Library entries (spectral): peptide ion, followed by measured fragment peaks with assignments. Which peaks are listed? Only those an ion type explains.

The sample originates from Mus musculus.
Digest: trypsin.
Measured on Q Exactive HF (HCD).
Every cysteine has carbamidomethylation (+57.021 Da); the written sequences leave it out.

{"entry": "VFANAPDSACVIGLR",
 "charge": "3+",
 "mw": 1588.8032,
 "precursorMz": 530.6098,
 "peaks": [[120.081, 100, "imm(F)"], [133.043, 25, "imm(C(cam))"], [141.102, 11, "internal AP-CO"], [158.093, 16, "y1-NH3"], [169.097, 9, "internal AP"], [175.119, 58, "y1"], [186.088, 13, "internal AN"], [213.087, 11, "internal PD"], [219.149, 26, "a2"], [232.111, 12, "internal CV-CO"], [247.144, 10, "b2"], [260.107, 5, "internal CV"], [271.176, 9, "y2-NH3"], [282.109, 8, "internal PDS-H2O"], [288.204, 20, "y2"], [300.118, 7, "internal PDS"], [328.198, 6, "y3-NH3"], [333.156, 6, "internal FAN"], [345.225, 31, "y3"], [404.193, 7, "internal FANA"], [415.195, 10, "b4-NH3"], [458.309, 45, "y4"], [503.262, 9, "b5"], [557.378, 34, "y5"], [717.408, 25, "y6"], [875.478, 13, "y8"]]}
Reliability: confident